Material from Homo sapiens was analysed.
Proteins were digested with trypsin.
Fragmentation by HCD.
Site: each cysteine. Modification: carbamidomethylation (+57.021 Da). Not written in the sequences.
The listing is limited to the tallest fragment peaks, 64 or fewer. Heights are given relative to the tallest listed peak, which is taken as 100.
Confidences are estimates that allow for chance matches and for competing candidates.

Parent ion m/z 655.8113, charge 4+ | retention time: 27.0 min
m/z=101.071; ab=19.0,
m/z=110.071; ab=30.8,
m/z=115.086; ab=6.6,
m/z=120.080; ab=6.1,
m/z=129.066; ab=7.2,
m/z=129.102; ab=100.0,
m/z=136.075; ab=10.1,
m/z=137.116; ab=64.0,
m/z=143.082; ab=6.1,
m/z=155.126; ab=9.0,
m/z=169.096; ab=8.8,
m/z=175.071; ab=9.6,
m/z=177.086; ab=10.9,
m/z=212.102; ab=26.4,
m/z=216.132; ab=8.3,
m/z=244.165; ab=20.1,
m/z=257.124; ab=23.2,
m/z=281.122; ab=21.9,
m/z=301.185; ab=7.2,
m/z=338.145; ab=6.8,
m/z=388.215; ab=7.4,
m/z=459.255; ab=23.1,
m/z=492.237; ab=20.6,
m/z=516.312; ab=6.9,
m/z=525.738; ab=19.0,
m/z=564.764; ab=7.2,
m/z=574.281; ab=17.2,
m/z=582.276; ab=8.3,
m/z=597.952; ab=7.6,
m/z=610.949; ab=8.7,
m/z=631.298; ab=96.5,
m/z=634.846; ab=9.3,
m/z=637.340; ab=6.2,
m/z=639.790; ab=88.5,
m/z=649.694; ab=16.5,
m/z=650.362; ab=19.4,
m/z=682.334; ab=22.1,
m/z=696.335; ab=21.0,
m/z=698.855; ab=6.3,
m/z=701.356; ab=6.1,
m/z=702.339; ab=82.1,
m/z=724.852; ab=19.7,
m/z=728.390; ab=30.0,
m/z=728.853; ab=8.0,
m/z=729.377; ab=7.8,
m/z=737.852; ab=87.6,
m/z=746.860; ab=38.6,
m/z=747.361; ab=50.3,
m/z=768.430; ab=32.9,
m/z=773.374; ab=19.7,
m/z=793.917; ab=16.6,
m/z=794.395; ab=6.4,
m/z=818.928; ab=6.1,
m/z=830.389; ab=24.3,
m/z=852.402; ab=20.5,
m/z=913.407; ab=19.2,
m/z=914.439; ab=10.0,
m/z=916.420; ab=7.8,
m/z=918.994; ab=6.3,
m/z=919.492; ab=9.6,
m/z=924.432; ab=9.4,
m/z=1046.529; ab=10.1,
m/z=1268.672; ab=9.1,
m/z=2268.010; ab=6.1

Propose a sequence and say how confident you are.
SRSHTSEGAHLDITPNSGAAGN(+0.98)SAGPK, 99%

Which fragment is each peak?
internal GA-CO (101.07), imm H (110.07), internal AA-CO (115.09), internal GA (129.07), y1-H2O (129.10), internal AA (143.08), internal PN (212.10), y2 (244.17), internal GAAG (257.12), y3 (301.19), y5 (459.26), b10++ (525.74), y13++ (564.76), y6 (574.28), b11++ (582.28), y7 (631.30), b12++ (639.79), b13++ (696.34), y8 (702.34), b14-H2O++ (737.85), b14++ (746.86), b14++ isotope (747.36), y9 (773.37), y10 (830.39), b16++ (852.40), b9 (913.41), b18++ (924.43)